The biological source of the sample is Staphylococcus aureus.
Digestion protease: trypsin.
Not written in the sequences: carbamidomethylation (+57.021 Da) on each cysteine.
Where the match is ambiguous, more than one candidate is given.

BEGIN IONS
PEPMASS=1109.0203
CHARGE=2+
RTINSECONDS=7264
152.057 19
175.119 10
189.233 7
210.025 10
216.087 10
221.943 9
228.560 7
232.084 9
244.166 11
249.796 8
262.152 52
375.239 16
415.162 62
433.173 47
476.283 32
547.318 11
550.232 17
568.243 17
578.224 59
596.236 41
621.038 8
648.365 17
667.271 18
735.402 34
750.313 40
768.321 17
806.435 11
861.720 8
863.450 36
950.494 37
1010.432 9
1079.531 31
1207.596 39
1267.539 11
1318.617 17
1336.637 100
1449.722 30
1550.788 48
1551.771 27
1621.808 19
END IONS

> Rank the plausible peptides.
(-17.03)-QGYTYATIEQESGASTATISR
Estimated probability: 0.99

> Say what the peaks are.
1336.637 [y13], 415.162 [b4-H2O], 578.224 [b5-H2O], 262.152 [y2], 1550.788 [y15], 433.173 [b4], 596.236 [b5], 750.313 [b7-H2O], 1207.596 [y12], 950.494 [y10], 863.450 [y9], 735.402 [y7], 476.283 [y4], 1079.531 [y11], 1449.722 [y14], 1621.808 [y16], 667.271 [b6], 568.243 [a5], 648.365 [y6], 768.321 [b7], 1318.617 [y13-H2O], 375.239 [y3], 806.435 [y8], 547.318 [y5], 1267.539 [b11], 175.119 [y1]

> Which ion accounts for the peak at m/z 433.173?
m/z 433.173 is identified as b4, representing the first 4 residues (QGYT), charge 1+.